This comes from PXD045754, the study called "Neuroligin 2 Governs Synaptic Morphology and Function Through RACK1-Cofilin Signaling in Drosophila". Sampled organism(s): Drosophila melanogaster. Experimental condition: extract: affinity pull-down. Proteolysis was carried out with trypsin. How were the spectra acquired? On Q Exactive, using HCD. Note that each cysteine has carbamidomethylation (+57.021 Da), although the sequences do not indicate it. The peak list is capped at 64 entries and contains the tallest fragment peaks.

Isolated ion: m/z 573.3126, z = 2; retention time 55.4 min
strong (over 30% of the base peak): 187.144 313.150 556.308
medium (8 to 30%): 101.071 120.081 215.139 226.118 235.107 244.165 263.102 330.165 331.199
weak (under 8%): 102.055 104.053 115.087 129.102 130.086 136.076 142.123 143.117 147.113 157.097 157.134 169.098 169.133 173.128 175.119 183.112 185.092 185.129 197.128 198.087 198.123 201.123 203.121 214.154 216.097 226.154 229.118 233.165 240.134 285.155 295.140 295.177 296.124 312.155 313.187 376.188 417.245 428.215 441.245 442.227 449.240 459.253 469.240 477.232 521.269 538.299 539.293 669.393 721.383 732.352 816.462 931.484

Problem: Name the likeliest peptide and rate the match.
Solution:
1. TLDFIPQSPK	99%

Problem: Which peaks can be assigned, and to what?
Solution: 101.071 [immonium Q], 120.081 [immonium F], 129.102 [y1-H2O], 130.086 [y1-NH3], 147.113 [y1], 157.097 [SP-CO internal], 185.092 [SP internal], 187.144 [a2], 197.128 [b2-H2O], 198.087 [QS-H2O internal], 198.123 [PQ-CO internal], 201.123 [LD-CO internal], 215.139 [b2], 216.097 [QS internal], 226.118 [PQ internal], 226.154 [y2-H2O], 229.118 [LD internal], 235.107 [DF-CO internal], 244.165 [y2], 263.102 [DF internal], 295.140 [PQS-H2O internal], 312.155 [b3-H2O], 313.150 [PQS internal], 313.187 [y3-H2O], 330.165 [b3], 331.199 [y3], 376.188 [LDF internal], 441.245 [y4-H2O], 442.227 [y4-NH3], 449.240 [a4], 459.253 [y4], 477.232 [b4], 538.299 [y5-H2O], 556.308 [y5], 669.393 [y6], 816.462 [y7], 931.484 [y8]

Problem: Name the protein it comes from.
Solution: Glutamine synthetase 2 cytoplasmic (Gs2, P20478), residues 52 to 61; number of other genes with the same peptide: 1.